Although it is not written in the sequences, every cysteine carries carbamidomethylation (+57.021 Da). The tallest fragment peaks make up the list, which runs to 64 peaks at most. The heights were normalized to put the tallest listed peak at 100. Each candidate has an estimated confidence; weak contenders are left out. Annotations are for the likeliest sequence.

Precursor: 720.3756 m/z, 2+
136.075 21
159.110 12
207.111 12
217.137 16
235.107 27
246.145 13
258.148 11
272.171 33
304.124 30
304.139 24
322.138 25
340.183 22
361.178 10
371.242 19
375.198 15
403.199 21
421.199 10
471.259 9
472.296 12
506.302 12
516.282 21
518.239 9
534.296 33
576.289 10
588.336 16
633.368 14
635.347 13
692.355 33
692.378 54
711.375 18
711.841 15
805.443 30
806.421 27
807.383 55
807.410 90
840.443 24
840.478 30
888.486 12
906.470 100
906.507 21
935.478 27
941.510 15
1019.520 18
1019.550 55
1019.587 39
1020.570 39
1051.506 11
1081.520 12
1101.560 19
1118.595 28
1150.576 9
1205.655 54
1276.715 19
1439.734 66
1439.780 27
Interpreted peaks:
- 136.075: imm(Y)
- 207.111: a2
- 235.107: b2
- 258.148: int ASV
- 272.171: y2
- 304.124: b3-H2O
- 322.138: b3
- 371.242: y3
- 403.199: b4-H2O
- 472.296: y4
- 506.302: a5
- 516.282: b5-H2O
- 534.296: b5
- 633.368: b6
- 635.347: y5
- 692.378: y6
- 711.375: p-H2O++
- 807.410: y7
- 906.470: y8
- 1019.550: y9
- 1051.506: b10-H2O
- 1150.576: b11-H2O
- 1205.655: y11
First choice: YASVLVDGYTVPR (fairly high)
Mods: none | Bonds covered: 10 of 12 | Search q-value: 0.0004 | Taxon: Fasciola hepatica | Measured neutral mass: 1438.737 Da

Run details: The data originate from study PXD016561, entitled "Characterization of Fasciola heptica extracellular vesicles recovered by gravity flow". The origin of the sample is Fasciola hepatica. Conditions of this sample: material: extracellular vesicles from excretory-secretory products; time: adult stage, 5 h culture; extract: gravity flow dialysis isolation. The protease used was trypsin.